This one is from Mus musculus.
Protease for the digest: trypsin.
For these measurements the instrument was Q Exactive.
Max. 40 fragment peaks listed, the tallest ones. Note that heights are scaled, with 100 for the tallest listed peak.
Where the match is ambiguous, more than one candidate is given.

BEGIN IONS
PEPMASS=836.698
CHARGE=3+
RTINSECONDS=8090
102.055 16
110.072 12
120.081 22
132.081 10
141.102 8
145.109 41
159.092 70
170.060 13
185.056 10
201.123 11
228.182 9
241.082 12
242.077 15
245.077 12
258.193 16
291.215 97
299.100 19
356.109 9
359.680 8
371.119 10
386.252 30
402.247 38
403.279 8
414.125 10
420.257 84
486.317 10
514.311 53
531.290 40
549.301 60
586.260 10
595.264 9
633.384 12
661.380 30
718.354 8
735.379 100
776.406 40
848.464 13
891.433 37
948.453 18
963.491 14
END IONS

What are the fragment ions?
m/z 291.215: y1
m/z 420.257: y2
m/z 549.301: y3
m/z 735.379: y4
m/z 848.464: y5
m/z 963.491: y6
m/z 258.193: b1
m/z 386.252: b2
m/z 514.311: b3
m/z 661.380: b4
m/z 776.406: b5
m/z 891.433: b6
m/z 948.453: b7
m/z 402.247: y2-H2O
m/z 531.290: y3-H2O
m/z 718.354: y4-NH3
m/z 359.680: y4-NH3²⁺
m/z 486.317: a3
m/z 633.384: a4
m/z 245.077: int. DE
m/z 102.055: E immonium
m/z 120.081: F immonium
m/z 159.092: W immonium
m/z 145.109: whole tag

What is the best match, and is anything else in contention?
(itraq4)-IQQFDDGGS(ph)DEEDIWEEK(itraq4), probability 99%

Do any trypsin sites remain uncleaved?
No missed sites.